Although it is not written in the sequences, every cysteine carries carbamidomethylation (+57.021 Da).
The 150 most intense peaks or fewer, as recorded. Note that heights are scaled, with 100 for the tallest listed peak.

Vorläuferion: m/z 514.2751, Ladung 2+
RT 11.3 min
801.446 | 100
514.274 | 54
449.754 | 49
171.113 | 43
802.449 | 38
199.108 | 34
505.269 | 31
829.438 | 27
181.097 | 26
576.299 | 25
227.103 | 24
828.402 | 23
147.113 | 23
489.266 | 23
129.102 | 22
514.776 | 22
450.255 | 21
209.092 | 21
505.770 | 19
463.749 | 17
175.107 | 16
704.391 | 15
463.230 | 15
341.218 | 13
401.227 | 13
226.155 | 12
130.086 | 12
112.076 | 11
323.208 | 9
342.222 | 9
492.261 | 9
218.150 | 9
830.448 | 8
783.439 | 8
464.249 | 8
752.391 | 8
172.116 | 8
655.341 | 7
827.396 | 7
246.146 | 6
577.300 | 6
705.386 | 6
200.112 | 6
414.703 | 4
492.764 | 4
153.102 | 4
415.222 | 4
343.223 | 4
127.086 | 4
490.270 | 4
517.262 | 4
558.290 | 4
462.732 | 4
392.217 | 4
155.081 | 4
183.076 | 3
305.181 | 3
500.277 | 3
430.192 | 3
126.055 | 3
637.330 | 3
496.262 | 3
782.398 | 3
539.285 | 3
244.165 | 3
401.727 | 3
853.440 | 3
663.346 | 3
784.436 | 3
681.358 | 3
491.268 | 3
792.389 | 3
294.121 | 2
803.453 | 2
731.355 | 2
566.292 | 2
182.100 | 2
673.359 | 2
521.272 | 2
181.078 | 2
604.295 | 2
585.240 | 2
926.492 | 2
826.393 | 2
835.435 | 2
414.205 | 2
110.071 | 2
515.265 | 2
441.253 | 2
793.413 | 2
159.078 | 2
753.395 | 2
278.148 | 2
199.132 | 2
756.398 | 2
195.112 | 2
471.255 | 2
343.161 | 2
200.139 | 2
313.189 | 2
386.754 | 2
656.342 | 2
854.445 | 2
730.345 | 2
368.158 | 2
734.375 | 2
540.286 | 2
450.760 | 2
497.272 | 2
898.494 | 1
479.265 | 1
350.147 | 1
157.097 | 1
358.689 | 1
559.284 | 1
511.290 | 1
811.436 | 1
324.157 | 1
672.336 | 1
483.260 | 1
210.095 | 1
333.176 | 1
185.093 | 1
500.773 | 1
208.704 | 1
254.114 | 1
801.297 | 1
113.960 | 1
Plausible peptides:
- (fo)-TPPKSPSSAK [70%]
- T(fo)PPKSPSSAK [15%]
Protein's organism: Homo sapiens
Peak identities (top candidate):
ion	m/z
y1-H2O	129.102
y1-NH3	130.086
y1	147.113
int(SP-CO)	157.097
int(SA)	159.078
int(SP)	185.093
int(PP)	195.112
a2	199.108
a2 isotope	200.112
y2-H2O	200.139
b2-H2O	209.092
b2-H2O isotope	210.095
y2	218.150
int(PK)	226.155
b2	227.103
y3	305.181
int(PKS)	313.189
int(PPK)	323.208
b3	324.157
int(PSSA)	343.161
y4	392.217
y8 2+	401.227
y8 2+ isotope	401.727
y9 2+	449.754
y9 2+ isotope	450.255
y9 2+ 2nd isotope	450.760
y5-H2O	471.255
y5	489.266
y5 isotope	490.270
y5 2nd isotope	491.268
int(PKSPS)	497.272
parent-H2O 2+	505.269
parent-H2O 2+ isotope	505.770
a5	511.290
parent 2+	514.274
parent 2+ isotope	514.776
b5-H2O	521.272
b5	539.285
b5 isotope	540.286
y6-H2O	558.290
y6	576.299
y6 isotope	577.300
y7	704.391
y8-H2O	783.439
y8-H2O isotope	784.436
b8-H2O	792.389
y8	801.446
y8 isotope	802.449
y8 2nd isotope	803.453
y9	898.494

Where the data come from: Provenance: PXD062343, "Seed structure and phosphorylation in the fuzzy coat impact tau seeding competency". Sample species: Homo sapiens. Cleaved with trypsin. Fragment spectra were generated by HCD and measured on Orbitrap Exploris 480.